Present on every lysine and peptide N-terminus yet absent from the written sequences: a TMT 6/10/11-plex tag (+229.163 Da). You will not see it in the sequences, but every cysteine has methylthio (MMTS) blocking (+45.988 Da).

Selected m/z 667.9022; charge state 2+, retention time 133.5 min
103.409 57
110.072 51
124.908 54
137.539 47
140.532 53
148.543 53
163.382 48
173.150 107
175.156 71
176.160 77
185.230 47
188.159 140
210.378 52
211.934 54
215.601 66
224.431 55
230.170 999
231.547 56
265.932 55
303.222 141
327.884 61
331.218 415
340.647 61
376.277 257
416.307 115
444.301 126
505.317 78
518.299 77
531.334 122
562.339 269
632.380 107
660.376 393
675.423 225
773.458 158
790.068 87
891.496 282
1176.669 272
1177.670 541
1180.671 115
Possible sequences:
* TISELGEK | 99%
Modifications: only the fixed ones
Formula: C53[13C]8H105N11[15N]2O19
Theoretical neutral mass: 1333.7859 Da
Precursor mass error: +3.0 ppm
Matched intensity: 61%
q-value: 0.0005
Organism: Oryctolagus cuniculus
Observed mass: 1333.790 Da
Peak assignments: 230.170 cleaved tag, 303.222 a1, 331.218 b1, 376.277 y1, 416.307 a2, 444.301 b2, 505.317 y2, 531.334 b3, 562.339 y3, 632.380 a4, 660.376 b4, 675.423 y4, 773.458 b5, 891.496 y6

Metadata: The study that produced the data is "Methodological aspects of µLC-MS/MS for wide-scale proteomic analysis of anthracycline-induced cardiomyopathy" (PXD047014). Species sampled: Oryctolagus cuniculus. Conditions of this sample: strain: New Zealand White; material: left ventricular myocardium; tmt channels: daunorubicin-treated and saline control, 3 animals each. The peptides result from digestion with trypsin. The mass spectrometer used was Q Exactive, with HCD as the fragmentation method.